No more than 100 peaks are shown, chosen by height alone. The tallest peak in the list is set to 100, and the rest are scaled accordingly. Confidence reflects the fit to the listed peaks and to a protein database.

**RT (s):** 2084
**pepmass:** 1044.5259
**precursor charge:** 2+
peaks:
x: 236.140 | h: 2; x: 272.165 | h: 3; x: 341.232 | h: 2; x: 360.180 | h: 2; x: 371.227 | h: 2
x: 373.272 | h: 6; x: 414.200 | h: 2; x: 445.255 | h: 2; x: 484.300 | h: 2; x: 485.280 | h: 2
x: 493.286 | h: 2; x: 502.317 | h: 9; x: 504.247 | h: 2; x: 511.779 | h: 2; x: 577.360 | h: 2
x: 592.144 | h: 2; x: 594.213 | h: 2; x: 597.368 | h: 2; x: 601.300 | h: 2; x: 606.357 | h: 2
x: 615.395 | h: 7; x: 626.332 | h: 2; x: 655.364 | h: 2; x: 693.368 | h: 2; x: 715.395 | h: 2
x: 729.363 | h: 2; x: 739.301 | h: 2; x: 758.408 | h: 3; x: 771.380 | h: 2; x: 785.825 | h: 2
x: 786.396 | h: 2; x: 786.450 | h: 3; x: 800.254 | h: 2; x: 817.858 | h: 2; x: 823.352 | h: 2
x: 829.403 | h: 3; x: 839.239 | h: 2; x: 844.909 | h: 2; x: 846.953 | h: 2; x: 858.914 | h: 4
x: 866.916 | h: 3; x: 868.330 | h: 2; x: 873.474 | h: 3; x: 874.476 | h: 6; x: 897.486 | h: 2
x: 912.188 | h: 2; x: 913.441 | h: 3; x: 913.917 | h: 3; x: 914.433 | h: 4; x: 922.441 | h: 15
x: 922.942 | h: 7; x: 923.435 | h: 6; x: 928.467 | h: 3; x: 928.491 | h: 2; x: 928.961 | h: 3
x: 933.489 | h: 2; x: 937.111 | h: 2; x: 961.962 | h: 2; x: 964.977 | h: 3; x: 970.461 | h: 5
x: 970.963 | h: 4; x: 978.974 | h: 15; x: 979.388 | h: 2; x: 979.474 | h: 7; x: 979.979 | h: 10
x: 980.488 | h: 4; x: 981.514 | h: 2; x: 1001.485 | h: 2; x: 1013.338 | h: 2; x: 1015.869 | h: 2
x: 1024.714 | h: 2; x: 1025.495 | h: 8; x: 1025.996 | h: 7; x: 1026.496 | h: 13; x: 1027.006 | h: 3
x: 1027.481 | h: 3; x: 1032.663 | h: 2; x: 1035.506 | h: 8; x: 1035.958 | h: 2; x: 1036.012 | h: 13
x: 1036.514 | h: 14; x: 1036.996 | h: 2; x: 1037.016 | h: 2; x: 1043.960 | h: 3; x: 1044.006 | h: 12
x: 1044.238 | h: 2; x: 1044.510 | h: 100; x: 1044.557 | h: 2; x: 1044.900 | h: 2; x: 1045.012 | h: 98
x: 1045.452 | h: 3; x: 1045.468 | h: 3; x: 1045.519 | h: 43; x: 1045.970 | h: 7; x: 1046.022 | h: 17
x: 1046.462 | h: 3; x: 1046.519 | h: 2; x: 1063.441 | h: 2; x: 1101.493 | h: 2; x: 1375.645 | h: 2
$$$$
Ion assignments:
- 615.395: y5
- 786.450: y7
- 873.474: y8
- 601.300: b5
- 829.403: b7
- 922.441: b16++
- 978.974: b17++
- 484.300: y4-H2O
- 485.280: y4-NH3
- 597.368: y5-H2O
- 786.396: y14-NH3++
- 913.441: b16-H2O++
- 913.917: b16-NH3++
- 970.461: b17-NH3++
- 1035.506: prec-H2O++
- 1036.012: prec-NH3++
- 414.200: internal-GNLE
- 914.433: b16-NH3++ isotope
- 922.942: b16++ isotope
- 923.435: b16++ 2nd isotope
- 970.963: b17-NH3++ isotope
- 979.474: b17++ isotope
- 979.979: b17++ 2nd isotope
- 980.488: b17++ 3rd isotope
- 1036.514: prec-NH3++ isotope
- 1037.016: prec-NH3++ 2nd isotope
Putative peptide: QIEETIDRETSGNLEQLL [60%]; else something unlisted [40%]
Measured neutral mass: 2087.037 Da

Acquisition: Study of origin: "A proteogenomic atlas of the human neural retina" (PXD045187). organism=Homo sapiens. Recorded for this sample: material: neural retina; clinical group: healthy (no visual impairment). enzyme=chymotrypsin. Measurements were performed with timsTOF Pro 2 as the instrument.